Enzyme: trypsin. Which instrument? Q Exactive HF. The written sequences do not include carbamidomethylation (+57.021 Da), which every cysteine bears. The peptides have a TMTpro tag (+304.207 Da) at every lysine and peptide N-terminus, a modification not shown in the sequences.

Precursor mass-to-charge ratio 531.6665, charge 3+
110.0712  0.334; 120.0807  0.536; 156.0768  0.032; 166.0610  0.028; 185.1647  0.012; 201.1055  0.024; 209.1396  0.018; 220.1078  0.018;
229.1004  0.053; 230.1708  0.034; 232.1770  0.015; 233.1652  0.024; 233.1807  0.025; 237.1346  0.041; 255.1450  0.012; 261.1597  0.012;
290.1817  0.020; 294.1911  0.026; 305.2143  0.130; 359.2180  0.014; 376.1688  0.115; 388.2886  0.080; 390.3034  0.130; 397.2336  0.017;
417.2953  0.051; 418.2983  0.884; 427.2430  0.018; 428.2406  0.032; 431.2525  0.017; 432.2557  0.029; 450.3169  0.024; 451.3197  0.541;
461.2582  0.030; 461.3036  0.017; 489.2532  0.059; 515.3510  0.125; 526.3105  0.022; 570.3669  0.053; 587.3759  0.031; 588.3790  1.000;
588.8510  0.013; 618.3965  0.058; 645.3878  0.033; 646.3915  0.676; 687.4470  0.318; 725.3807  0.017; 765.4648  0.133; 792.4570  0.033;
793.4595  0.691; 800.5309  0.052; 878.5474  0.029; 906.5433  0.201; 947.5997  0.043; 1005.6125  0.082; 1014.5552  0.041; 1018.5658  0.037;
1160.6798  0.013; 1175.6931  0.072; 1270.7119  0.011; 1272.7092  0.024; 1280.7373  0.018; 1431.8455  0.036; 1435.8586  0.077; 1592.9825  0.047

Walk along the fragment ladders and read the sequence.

Precursor record: m/z 531.6665 | charge 3+ | neutral mass 1591.978 Da.

y fragments, read from the C-terminus, starting with one water and one proton (19.018):
y1 451.3197: +432.3019 = K(+304.21)
y2 588.3790: +137.0593 = H
y3 687.4470: +99.0680 = V
y4 800.5309: +113.0839 = L/I
y5 947.5997: +147.0688 = F
y7 1175.6931: +228.0934 = a gap that fits D + L/I, or E + V, or M + P, or N + N (order open)
Intact peptide (MH+) less the final y ion: 417.29 = L/I with the terminal +304.21

Start at 1.007 (a proton) and follow the b series from the N-terminus:
b1 418.2983: +417.2910 = L/I with the terminal +304.21
b2 515.3510: +97.0527 = P
b3 646.3915: +131.0405 = M
b4 793.4595: +147.0680 = F
b5 906.5433: +113.0838 = L/I
b6 1005.6125: +99.0692 = V
Step from the final b ion to the whole peptide (MH+ - H2O): 569.36 = a gap that fits H + K(+304.21) (order open)

Spectrum assigned to IPMFIVHK (calc. 1591.977 Da). The mass differences alone cannot distinguish L from I.

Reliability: 99%
Marked peaks: 110.0712 (imm(H)), 120.0807 (imm(F)), 201.1055 (int(PM-CO)), 209.1396 (int(VH-CO)), 229.1004 (int(PM)), 233.1652 (int(FI-CO)), 237.1346 (int(VH)), 261.1597 (int(FI)), 305.2143 (cleaved tag), 376.1688 (int(PMF)), 390.3034 (a1+), 418.2983 (b1+), 451.3197 (y1+), 489.2532 (int(PMFI)), 515.3510 (b2+), 570.3669 (y2-H2O+), 588.3790 (y2+), 618.3965 (a3+), 646.3915 (b3+), 687.4470 (y3+), 725.3807 (int(PMFIVH)), 765.4648 (a4+), 793.4595 (b4+), 800.5309 (y4+), 878.5474 (a5+), 906.5433 (b5+), 947.5997 (y5+), 1005.6125 (b6+), 1175.6931 (y7+), 1592.9825 (precursor+)